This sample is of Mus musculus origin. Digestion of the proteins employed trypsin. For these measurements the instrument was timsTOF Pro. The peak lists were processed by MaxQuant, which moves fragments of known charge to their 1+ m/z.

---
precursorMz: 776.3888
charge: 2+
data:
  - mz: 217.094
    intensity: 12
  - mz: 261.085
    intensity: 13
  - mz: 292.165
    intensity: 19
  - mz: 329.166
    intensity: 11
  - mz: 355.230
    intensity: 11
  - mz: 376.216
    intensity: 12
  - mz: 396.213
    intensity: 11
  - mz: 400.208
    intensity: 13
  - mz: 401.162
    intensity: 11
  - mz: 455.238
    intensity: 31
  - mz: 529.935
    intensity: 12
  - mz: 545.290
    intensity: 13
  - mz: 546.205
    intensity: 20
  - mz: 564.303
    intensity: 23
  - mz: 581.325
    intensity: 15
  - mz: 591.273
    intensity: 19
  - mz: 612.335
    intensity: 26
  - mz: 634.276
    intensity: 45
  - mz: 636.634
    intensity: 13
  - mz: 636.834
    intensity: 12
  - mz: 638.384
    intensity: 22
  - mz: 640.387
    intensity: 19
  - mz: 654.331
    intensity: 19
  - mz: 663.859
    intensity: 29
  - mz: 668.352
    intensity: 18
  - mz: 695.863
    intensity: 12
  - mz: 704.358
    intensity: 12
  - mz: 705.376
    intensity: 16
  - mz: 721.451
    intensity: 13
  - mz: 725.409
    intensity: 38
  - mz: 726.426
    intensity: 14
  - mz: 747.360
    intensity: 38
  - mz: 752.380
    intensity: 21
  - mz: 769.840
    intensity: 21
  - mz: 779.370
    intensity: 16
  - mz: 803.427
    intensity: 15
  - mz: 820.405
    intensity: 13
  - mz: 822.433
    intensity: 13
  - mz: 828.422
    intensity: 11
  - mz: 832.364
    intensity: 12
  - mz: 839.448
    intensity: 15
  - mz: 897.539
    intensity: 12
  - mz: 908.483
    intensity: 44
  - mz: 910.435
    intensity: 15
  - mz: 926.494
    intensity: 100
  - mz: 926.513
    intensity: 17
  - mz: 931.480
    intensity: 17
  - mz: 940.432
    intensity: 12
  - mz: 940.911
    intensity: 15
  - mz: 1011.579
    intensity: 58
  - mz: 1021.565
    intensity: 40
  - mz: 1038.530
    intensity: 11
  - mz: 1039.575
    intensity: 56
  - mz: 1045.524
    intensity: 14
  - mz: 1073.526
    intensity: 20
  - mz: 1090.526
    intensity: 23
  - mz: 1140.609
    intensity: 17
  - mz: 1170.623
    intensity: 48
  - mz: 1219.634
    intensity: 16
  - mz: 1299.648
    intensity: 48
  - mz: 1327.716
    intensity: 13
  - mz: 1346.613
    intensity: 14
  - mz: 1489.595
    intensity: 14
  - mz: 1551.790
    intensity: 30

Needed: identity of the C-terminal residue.
A (alanine).

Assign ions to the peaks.
926.494,b10
1011.579,a11
1039.575,b11
1299.648,b13
1170.623,b12
908.483,b10-H2O
1021.565,b11-H2O
725.409,b7
455.238,b10-NH3^2
612.335,b6
839.448,b9
822.433,b9-NH3
940.432,y9
695.863,y13-NH3^2
704.358,y13^2

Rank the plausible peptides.
  SGEKPLLGGSLMEYA, almost certain

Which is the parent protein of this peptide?
Heterochromatin protein 1-binding protein 3 (Hp1bp3, Q3TEA8), residues 331 to 345.

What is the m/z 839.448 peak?
The peak at m/z 839.448 is assigned to b9, which represents the first 9 residues (SGEKPLLGG), charge 1+.